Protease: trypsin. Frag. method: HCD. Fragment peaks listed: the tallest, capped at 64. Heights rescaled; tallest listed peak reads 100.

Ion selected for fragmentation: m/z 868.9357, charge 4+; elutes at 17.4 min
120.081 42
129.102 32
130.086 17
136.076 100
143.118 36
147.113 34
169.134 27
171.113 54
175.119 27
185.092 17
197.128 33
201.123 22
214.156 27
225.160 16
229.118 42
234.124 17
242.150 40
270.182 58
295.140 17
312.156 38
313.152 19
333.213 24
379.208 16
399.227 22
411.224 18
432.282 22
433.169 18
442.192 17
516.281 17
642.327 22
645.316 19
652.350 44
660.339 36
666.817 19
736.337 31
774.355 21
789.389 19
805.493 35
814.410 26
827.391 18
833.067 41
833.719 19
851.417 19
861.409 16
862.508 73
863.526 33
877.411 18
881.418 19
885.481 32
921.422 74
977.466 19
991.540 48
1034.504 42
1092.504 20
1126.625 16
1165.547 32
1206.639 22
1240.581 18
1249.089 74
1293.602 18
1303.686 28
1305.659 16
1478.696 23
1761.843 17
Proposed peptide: GLVEPVDVVDNGDGTHTVTYTPSQEGPYIVSVK
Certainty: fairly confident, 85%
Close rivals: n/a
Modified residues: none; Formula: C153H238N38O54; Mass error: +2.6 ppm; Bonds covered: 10 of 32; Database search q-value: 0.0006; Order taken from the database: G1-L2, P5-T21, S23-Q24, G26-I29, S31-V32
Labelled peaks: y1 at 147.113, y3 at 333.213, y4 at 432.282, y8 at 862.508, y9 at 991.540, y11 at 1206.639, y12 at 1303.686, y12²⁺ at 652.350, b2 at 171.113, b3 at 270.182, b4 at 399.227, y1-H2O at 129.102, y1-NH3 at 130.086, a2 at 143.118, internal PSQ-H2O at 295.140, internal PVD at 312.156, internal PSQ at 313.152, internal PVDV at 411.224, internal PSQE at 442.192, Y immonium at 136.076
Likely also present: TPFVTNPGYDTENGIQLPGTSHQQPSVGQQMIFEEHGFR, charge 5, m/z 869.62; its peaks: y1 at 175.119, y3 at 379.208, y5 at 645.316, b6 at 660.339, y6 at 774.355, b8 at 814.410, y7 at 921.422, y8 at 1034.504, b10 at 1092.504, y9 at 1165.547, y10 at 1293.602, y12 at 1478.696, y15 at 1761.843